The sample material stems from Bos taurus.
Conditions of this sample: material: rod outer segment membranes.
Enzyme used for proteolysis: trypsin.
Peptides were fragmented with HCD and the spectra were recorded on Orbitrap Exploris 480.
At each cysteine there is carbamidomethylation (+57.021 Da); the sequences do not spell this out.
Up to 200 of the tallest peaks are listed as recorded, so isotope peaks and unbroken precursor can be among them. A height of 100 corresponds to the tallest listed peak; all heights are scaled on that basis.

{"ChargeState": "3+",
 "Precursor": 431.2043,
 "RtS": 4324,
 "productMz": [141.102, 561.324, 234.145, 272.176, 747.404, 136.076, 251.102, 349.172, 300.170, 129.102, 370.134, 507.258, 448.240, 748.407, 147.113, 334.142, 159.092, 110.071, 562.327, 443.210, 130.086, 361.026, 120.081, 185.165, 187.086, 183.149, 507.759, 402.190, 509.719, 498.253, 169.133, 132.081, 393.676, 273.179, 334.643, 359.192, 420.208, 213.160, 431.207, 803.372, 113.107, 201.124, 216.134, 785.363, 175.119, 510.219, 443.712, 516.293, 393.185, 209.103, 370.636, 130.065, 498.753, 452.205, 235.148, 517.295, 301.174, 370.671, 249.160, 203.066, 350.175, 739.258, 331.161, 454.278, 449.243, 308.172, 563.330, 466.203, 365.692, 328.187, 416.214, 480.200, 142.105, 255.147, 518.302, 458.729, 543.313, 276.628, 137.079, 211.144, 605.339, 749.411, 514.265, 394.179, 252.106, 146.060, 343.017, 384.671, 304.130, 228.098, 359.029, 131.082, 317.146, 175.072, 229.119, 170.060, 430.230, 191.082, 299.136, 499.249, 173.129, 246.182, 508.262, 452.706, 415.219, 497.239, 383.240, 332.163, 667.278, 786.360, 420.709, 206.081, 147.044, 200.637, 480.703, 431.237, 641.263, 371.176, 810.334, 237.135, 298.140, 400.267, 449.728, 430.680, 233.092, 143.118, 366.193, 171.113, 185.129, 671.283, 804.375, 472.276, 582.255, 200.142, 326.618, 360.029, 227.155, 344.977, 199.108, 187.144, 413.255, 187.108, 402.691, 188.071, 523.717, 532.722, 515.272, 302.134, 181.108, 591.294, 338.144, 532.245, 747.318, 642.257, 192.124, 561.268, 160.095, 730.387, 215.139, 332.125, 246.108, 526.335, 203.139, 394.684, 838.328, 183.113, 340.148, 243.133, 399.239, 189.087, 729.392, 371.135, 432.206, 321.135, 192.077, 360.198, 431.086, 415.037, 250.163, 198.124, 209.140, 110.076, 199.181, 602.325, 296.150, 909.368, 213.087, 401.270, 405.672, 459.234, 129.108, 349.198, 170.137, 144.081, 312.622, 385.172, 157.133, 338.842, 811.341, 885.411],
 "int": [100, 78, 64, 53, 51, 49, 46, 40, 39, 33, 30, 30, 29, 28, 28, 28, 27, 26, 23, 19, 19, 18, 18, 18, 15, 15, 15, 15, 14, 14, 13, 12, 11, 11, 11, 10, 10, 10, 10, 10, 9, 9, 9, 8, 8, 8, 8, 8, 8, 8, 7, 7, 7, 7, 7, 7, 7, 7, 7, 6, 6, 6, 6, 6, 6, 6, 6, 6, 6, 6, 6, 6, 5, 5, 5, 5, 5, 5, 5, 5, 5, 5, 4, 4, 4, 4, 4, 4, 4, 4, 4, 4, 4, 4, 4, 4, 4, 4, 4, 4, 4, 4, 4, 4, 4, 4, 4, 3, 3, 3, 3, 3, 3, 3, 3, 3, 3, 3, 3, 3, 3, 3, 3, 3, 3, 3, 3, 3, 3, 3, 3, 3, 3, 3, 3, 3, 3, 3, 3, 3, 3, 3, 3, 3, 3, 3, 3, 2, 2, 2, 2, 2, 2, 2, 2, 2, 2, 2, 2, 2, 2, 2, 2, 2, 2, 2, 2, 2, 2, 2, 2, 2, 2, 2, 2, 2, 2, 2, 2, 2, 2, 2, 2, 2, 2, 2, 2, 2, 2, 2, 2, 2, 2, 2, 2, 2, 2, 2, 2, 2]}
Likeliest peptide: DYPLPDVAHVK + a calcium ion in place of two protons (+37.947 Da) (site open)
Estimated confidence: probable
Protein match: Cytochrome c oxidase subunit 4 isoform 1, mitochondrial (COX4I1, P00423); Protein positions: 43-53; Precursor neutral mass: 1290.591 Da
Labelled peaks: 136.076 [Y immonium] | 251.102 [a(2)] | 129.102 [y(1)-H2O] | 507.258 [y(9)^2] | 147.113 [y(1)] | 110.071 [H immonium] | 130.086 [y(1)-NH3] | 507.759 [y(9)^2 13C] | 402.190 [y(7)^2] | 498.253 [y(9)-H2O^2] | 393.676 [y(7)-NH3^2] | 431.207 [precursor^3] | 803.372 [y(7)] | 785.363 [y(7)-H2O] | 393.185 [y(7)-H2O^2] | 498.753 [y(9)-H2O^2 13C] | 739.258 [b(6)] | 454.278 [y(4)] | 308.172 [internal VAH] | 458.729 [y(8)^2] | 137.079 [Y immonium 13C] | 394.179 [y(7)-NH3^2 13C] | 252.106 [a(2) 13C] | 246.182 [y(2)] | 508.262 [y(9)^2 13C2] | 383.240 [y(3)] | 786.360 [y(7)-H2O 13C] | 810.334 [a(7)] | 449.728 [y(8)-H2O^2] | 804.375 [y(7) 13C] | 402.691 [y(7)^2 13C] | 523.717 [b(9)^2] | 192.124 [y(3)^2] | 394.684 [y(7)-NH3^2 13C2] | 838.328 [b(7)] | 909.368 [b(8)] | 459.234 [y(8)^2 13C] | 811.341 [a(7) 13C]